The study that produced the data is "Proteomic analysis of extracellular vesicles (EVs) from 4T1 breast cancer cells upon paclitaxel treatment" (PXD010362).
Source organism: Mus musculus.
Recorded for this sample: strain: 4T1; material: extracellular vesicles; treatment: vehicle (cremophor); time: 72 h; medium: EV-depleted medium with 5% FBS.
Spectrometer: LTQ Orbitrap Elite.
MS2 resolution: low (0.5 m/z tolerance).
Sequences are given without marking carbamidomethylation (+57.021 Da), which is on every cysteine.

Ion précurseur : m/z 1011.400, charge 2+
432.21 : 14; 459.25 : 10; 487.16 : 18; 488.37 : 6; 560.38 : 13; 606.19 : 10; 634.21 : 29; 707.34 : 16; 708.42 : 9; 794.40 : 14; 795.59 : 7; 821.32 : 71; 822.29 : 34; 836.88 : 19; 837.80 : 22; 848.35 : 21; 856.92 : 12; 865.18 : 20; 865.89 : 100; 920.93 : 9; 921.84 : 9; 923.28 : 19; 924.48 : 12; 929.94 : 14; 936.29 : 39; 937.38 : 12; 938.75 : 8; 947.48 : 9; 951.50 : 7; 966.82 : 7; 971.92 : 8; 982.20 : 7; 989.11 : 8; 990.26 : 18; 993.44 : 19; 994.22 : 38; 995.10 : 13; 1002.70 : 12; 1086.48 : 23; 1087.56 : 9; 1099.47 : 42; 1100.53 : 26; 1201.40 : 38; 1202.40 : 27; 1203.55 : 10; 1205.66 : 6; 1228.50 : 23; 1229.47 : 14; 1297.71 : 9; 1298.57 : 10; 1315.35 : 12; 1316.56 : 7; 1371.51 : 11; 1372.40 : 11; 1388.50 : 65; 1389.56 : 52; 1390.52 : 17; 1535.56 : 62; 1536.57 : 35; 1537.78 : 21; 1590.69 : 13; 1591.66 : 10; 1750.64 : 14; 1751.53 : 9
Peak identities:
  432.21 y3 +CPR
  707.34 y5 +FQ
  821.32 y6 +N
  936.29 y7 +D
  1099.47 y8 +Y
  1228.50 y9 +E
  1388.50 y10 +C
  1535.56 y11 +F
  836.88 y12^2 +H
  929.94 y14^2 +EG
  487.16 b4
  634.21 b5 +F
  794.40 b6 +C
  923.28 b7 +E
  1086.48 b8 +Y
  1201.40 b9 +D
  1315.35 b10 +N
  1590.69 b12 +FQ
  1750.64 b13 +C
  1371.51 y10-NH3
  459.25 a4
  606.19 a5
  1002.70 parent-H2O^2
  708.42 y5 iso1
  795.59 b6 iso1
  822.29 y6 iso1
  937.38 y7 iso1
  1087.56 b8 iso1
  1100.53 y8 iso1
  1202.40 b9 iso1
  1229.47 y9 iso1
  1372.40 y10-NH3 iso1
  1389.56 y10 iso1
  1536.57 y11 iso1
  1591.66 b12 iso1
  1751.53 b13 iso1
Sequences that fit:
* YEGHFCEYDNFQCPR (0.99)
Formula: C88H116N24O28S2
Theoretical neutral mass: 2020.7832 Da
Matched intensity: 66%
Protein: Integrin beta-4 (Itgb4, A2A863)
Precursor neutral mass: 2020.785 Da
Order not fixed by the main ion series: E2-G3, F11-Q12, P14-R15